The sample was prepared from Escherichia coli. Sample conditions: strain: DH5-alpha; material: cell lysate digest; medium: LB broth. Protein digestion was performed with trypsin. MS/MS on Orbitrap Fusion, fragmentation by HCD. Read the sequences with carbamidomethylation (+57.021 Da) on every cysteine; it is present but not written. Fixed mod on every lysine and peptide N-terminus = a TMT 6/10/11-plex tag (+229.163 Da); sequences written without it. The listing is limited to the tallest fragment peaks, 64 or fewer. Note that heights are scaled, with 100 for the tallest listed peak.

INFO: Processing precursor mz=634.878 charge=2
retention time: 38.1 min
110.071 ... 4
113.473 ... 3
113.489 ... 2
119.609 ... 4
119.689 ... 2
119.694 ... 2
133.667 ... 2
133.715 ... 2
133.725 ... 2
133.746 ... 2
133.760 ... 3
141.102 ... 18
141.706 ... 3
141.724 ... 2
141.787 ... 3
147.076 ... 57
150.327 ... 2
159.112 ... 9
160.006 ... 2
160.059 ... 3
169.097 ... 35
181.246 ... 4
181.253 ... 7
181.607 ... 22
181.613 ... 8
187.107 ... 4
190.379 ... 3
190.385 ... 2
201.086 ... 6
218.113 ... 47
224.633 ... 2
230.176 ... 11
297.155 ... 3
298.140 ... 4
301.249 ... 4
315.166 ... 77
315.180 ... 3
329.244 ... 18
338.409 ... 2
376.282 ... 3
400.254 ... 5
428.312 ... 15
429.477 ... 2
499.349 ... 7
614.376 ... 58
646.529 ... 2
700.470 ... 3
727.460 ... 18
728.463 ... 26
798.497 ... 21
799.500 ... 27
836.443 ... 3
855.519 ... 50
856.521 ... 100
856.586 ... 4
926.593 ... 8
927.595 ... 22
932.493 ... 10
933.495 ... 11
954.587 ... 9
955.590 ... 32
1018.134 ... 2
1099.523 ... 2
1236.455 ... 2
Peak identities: 147.076 -> y1 +Q, 218.113 -> y2 +A, 315.166 -> y3 +P, 329.244 -> b1 +V, 428.312 -> b2 +V, 499.349 -> b3 +A, 614.376 -> b4 +D, 727.460 -> b5 +I, 798.497 -> b6 +A, 855.519 -> b7 +G, 954.587 -> b8 +V, 201.086 -> y2-NH3, 297.155 -> y3-H2O, 298.140 -> y3-NH3, 301.249 -> a1, 926.593 -> a8, 141.102 -> internal PA-CO, 169.097 -> internal PA
Peptide matches: {"VVADIAGVPAQ": "99%"}
Bonds covered: 10 of 10
Protein match: Small ribosomal subunit protein uS3 (rpsC, P0A7V5)
Residues: 90-100
Protein's organism: Escherichia coli
Observed mass: 1267.741 Da
Stretches of unproven order: none